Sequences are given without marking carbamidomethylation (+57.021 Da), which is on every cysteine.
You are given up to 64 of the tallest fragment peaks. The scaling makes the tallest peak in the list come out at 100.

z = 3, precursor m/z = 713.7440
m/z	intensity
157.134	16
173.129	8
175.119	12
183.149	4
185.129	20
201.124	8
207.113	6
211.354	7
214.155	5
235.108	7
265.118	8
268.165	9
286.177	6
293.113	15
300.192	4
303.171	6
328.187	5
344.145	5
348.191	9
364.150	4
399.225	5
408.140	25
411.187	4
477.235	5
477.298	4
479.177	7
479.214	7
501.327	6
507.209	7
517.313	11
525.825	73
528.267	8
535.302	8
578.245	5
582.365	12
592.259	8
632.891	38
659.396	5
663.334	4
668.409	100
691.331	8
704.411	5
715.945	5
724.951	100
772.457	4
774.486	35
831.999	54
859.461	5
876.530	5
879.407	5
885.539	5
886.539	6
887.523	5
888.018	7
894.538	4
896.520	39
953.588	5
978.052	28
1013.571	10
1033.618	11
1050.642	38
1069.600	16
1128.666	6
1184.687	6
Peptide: LAYEDVIATIPPLIEGLRR (confident, 99%)
Mods: none
Chemical formula: C98H163N25O28
Precursor mass error: +0.1 ppm
Intensity explained: 84%
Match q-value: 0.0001
Stretches of unproven order: P12-E15, G16-R18
Ion assignments: 157.134 a2 | 175.119 y1 | 185.129 b2 | 207.113 internal AY-CO | 235.108 internal AY | 265.118 internal YE-CO | 268.165 internal IAT-H2O | 286.177 internal IAT | 293.113 internal YE | 328.187 internal DVI | 344.145 internal EDV | 348.191 b3 | 364.150 internal AYE | 399.225 internal DVIA | 408.140 internal YED | 477.235 b4 | 477.298 y8 2+ | 479.177 internal AYED | 501.327 y4 | 507.209 internal YEDV | 517.313 y9-NH3 2+ | 525.825 y9 2+ | 582.365 y10 2+ | 592.259 b5 | 632.891 y11 2+ | 663.334 a6 | 668.409 y12 2+ | 691.331 b6 | 715.945 y13-H2O 2+ | 724.951 y13 2+ | 774.486 y14 2+ | 831.999 y15 2+ | 887.523 y16-H2O 2+ | 888.018 y16-H2O 2+ iso1 | 896.520 y16 2+ | 953.588 y8 | 978.052 y17 2+ | 1013.571 y18 2+ | 1033.618 y9-NH3 | 1050.642 y9

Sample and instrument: Organism: Synechocystis sp. PCC 6803 substr. GT-I. Recorded for this sample: strain: PCC 6803 substrain GT-I; material: cells; medium: BG-11; setting: turbidostat photobioreactor, artificial day-night light regime, 7% CO2. Peptides were generated by digestion with trypsin. Spectra from Q Exactive HF, fragmentation method HCD.